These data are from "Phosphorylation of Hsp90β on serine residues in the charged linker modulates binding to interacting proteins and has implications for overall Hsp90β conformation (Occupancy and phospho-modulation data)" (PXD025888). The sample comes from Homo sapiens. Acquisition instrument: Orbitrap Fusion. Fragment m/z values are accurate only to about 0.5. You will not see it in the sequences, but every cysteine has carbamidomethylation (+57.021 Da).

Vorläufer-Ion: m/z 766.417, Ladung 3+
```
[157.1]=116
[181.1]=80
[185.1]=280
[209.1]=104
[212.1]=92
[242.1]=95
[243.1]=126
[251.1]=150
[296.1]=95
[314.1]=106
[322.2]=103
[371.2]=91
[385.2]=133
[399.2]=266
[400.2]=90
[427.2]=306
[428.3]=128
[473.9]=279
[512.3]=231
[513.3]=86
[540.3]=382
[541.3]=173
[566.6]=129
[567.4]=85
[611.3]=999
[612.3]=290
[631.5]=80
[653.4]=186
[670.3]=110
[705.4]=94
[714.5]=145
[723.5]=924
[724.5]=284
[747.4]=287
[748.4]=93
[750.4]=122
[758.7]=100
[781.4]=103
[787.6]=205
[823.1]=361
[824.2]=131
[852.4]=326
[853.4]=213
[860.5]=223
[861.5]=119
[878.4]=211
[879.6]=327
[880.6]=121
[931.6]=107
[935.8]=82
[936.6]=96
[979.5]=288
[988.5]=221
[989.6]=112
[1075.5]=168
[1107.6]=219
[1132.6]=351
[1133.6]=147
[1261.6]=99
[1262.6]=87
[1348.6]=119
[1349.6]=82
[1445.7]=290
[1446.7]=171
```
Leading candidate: FAAHLIAGAPSEGSGALK[+8.0142]PELSR[+10.0083] (confidence 0.99)
Precursor neutral mass: 2296.229 Da
Assigned peaks:
y1: 185.1
y3: 385.2
a4: 399.2
b4: 427.2
a5: 512.3
b5: 540.3
b5 isotope: 541.3
y5: 611.3
y5 isotope: 612.3
y12²⁺: 631.5
b6: 653.4
y14-H2O²⁺: 714.5
y14²⁺: 723.5
y6: 747.4
y6 isotope: 748.4
b8: 781.4
y16²⁺: 787.6
y17²⁺: 823.1
b9: 852.4
b9 isotope: 853.4
y7: 860.5
y7 isotope: 861.5
y18²⁺: 879.6
y8: 931.6
y9: 988.5
y9 isotope: 989.6
y10 or y22²⁺: 1075.5
y11: 1132.6
y11 isotope: 1133.6
y12: 1261.6
y12 isotope: 1262.6
b15-H2O or y13: 1348.6
y14: 1445.7
y14 isotope: 1446.7